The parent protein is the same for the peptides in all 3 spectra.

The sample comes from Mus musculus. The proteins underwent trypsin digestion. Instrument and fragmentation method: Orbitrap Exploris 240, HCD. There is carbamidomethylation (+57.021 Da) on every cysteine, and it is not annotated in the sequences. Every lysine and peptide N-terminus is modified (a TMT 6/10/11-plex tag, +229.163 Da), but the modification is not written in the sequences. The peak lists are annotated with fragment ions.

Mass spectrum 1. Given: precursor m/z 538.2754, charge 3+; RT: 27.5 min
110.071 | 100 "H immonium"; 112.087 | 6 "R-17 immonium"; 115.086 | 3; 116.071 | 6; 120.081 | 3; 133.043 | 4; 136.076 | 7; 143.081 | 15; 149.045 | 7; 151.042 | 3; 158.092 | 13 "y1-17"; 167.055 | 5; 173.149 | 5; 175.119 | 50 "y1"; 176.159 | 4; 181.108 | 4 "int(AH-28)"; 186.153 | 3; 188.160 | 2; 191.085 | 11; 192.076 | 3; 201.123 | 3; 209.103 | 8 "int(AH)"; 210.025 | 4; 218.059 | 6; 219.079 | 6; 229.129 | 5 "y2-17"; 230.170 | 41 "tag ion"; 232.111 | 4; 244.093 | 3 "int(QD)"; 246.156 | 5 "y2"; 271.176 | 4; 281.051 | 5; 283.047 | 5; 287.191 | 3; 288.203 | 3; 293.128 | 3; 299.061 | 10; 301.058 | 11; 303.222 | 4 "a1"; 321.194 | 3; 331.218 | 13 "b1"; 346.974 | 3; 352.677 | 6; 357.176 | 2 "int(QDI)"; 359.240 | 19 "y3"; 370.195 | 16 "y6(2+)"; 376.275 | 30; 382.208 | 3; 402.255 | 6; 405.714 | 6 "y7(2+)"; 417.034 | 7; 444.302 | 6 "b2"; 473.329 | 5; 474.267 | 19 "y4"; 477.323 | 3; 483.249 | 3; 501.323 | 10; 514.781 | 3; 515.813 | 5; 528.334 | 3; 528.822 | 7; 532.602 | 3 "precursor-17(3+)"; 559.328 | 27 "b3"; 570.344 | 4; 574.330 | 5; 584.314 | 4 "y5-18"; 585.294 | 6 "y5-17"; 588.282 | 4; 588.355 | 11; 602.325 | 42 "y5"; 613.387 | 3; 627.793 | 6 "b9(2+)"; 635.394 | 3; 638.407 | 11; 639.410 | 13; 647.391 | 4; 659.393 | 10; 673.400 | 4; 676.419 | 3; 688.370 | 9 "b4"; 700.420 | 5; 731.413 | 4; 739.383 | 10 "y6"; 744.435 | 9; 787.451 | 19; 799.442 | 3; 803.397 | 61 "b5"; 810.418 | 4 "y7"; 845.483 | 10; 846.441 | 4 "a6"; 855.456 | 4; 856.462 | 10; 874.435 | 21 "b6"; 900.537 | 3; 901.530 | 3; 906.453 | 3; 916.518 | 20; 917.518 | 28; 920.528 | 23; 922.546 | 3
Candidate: TLDEDAHQDIAR, probability 99%

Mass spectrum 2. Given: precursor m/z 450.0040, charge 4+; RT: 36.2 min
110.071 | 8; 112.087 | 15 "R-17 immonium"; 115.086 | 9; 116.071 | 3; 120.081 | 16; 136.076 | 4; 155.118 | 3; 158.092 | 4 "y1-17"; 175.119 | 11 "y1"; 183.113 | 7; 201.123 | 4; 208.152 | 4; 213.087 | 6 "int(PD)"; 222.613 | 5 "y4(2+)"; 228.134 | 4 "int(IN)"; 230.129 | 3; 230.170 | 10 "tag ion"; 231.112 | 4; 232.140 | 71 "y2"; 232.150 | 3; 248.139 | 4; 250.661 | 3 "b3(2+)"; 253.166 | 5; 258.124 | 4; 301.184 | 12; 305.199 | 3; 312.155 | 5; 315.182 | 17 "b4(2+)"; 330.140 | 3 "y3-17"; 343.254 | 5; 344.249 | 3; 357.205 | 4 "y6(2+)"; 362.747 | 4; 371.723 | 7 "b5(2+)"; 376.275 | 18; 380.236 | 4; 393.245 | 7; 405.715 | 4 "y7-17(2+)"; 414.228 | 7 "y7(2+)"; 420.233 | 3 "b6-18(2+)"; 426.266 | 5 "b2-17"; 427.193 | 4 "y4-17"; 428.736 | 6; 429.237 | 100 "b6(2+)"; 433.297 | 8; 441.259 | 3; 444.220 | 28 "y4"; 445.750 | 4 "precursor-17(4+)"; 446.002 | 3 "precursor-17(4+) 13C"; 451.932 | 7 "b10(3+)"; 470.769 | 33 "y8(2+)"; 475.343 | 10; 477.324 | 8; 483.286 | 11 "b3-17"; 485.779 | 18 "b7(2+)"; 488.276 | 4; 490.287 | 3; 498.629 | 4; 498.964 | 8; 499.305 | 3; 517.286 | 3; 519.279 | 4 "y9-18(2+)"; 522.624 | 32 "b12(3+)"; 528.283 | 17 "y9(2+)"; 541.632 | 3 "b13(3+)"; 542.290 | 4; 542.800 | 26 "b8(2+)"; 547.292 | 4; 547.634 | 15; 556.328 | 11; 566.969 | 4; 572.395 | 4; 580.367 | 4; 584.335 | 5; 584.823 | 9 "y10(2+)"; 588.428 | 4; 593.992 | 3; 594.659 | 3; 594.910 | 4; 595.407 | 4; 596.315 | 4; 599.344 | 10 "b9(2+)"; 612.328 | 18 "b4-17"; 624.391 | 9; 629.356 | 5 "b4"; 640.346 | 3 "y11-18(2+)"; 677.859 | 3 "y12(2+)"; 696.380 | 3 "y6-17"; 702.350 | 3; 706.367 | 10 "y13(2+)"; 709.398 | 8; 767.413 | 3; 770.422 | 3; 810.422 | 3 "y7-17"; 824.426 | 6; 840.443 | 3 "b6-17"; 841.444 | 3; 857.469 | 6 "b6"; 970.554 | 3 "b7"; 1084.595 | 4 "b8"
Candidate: RGGELDINLRPDGR, probability 99%

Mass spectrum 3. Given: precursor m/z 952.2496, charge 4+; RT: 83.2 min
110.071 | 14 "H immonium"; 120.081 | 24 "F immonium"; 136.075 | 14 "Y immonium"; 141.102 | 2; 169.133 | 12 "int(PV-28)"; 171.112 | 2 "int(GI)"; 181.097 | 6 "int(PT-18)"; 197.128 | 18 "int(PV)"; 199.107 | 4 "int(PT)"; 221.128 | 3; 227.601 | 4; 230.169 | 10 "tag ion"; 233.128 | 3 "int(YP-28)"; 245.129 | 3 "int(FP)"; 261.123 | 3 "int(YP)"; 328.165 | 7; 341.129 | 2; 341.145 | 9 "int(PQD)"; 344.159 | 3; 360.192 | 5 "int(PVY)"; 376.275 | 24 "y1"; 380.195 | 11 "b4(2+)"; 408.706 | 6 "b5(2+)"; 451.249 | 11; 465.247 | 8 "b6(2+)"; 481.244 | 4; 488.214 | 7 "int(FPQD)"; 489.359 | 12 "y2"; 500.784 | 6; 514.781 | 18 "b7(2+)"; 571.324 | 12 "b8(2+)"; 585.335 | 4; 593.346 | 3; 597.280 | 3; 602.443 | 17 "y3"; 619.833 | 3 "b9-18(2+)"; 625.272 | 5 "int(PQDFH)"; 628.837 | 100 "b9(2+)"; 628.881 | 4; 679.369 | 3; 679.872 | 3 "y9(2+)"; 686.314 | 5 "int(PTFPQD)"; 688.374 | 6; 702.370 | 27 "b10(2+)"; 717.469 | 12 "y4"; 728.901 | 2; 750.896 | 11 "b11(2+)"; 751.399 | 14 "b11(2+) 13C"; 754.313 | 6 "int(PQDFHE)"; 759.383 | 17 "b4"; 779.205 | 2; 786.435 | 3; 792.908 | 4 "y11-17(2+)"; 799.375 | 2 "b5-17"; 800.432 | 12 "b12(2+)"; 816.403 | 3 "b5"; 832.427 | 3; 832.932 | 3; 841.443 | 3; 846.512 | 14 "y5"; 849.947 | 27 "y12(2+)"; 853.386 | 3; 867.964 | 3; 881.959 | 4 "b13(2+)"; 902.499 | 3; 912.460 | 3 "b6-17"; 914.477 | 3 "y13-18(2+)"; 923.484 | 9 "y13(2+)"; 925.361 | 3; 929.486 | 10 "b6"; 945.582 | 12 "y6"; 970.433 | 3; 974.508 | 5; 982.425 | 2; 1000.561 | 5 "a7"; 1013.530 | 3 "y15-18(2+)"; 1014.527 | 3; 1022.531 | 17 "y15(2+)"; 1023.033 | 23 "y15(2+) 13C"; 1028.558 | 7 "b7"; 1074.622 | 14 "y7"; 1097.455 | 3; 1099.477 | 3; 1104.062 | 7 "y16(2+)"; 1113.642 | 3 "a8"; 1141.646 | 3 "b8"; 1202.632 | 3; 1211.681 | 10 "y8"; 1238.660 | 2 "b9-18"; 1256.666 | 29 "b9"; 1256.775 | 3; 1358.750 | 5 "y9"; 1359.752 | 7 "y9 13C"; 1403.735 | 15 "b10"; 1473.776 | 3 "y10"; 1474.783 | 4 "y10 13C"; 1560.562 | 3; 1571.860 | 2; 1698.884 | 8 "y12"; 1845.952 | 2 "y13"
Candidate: REEDGIVLDFPVYPTFPQDFHEVEDLIK, probability 99%

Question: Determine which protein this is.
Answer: Phenazine biosynthesis-like domain-containing protein 2 (Pbld2, Q9CXN7).

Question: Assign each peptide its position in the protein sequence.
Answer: TLDEDAHQDIAR (29-40), REEDGIVLDFPVYPTFPQDFHEVEDLIK (114-141), RGGELDINLRPDGR (258-271).

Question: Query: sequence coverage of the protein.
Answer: Residue count: 54 covered of 288 total (19%).